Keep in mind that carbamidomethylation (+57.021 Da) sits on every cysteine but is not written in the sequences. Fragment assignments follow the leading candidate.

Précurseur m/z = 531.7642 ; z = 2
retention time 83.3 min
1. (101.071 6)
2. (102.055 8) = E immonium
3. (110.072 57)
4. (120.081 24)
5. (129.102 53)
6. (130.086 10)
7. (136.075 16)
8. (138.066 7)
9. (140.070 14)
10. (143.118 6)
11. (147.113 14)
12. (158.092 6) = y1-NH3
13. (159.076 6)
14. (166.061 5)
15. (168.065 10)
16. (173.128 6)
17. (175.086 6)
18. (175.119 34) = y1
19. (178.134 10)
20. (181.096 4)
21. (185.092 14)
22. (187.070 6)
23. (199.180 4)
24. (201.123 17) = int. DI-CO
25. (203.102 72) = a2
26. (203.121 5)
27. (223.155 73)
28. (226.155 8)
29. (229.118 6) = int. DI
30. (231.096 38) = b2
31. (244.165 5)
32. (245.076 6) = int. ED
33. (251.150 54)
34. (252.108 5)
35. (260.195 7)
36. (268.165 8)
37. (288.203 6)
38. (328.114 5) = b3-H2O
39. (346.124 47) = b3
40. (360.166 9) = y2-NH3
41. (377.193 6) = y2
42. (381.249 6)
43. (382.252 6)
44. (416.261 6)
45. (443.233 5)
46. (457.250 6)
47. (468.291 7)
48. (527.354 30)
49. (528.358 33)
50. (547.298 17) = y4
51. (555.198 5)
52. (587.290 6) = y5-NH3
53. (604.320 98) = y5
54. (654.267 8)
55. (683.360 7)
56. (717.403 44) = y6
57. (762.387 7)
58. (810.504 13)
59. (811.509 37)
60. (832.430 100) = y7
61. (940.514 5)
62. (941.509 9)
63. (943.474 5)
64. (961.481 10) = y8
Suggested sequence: TEDIGGLW[Oxidation]R (prob. 90%)
Mods: oxidation on W8
Theoretical neutral mass: 1061.5142 Da
Intensity explained: 45%
Bonds covered: 7 of 8
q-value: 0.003
Protein match: Dimethylaniline monooxygenase [N-oxide-forming] 2 (Fmo2, Q8K2I3)
Position in protein: 34-42
Neutral mass: 1061.514 Da

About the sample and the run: Organism of origin: Mus musculus. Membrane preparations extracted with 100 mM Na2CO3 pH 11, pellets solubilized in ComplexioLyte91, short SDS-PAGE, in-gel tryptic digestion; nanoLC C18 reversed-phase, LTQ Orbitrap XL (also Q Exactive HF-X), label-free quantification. Sample details: genotype: wild type; material: lung; extract: integral membrane fraction (carbonate-extracted); time: adult. Proteolysis was carried out with trypsin.